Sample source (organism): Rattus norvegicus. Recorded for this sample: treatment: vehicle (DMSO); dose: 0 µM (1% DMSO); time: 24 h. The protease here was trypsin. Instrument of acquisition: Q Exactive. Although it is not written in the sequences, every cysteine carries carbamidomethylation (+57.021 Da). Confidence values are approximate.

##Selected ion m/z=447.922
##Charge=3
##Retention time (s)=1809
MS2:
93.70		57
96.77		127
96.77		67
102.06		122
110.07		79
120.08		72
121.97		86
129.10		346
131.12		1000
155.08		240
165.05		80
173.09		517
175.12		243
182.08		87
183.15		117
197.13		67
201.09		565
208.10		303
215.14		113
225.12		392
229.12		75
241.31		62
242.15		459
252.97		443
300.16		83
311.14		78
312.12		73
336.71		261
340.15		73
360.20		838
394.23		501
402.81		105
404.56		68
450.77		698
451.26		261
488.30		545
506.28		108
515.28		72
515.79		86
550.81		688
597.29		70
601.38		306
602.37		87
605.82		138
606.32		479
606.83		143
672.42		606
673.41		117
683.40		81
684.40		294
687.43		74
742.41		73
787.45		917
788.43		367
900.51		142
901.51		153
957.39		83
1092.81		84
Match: LQAEIDALKGQR - 99%
Chemical formula: C57H100N18O19
Theoretical neutral mass: 1340.7412 Da
Share of listed intensity explained: 62%
Backbone bonds with an ion: 9 of 11
Neutral mass: 1340.744 Da
Order not shown by the fragments: L1-Q2, G10-Q11
Explained peaks: 102.06 E immonium; 173.09 internal AE-28; 175.12 y1; 201.09 internal AE; 225.12 b2-17; 229.12 internal ID; 242.15 b2; 300.16 internal IDA; 336.71 y6^2; 360.20 y3; 394.23 y7^2; 450.77 y8^2; 488.30 y4; 506.28 y9-18^2; 515.28 y9^2; 550.81 y10^2; 601.38 y5; 605.82 y11-18^2; 606.32 y11-17^2; 672.42 y6; 787.45 y7; 900.51 y8; 901.51 y8 13C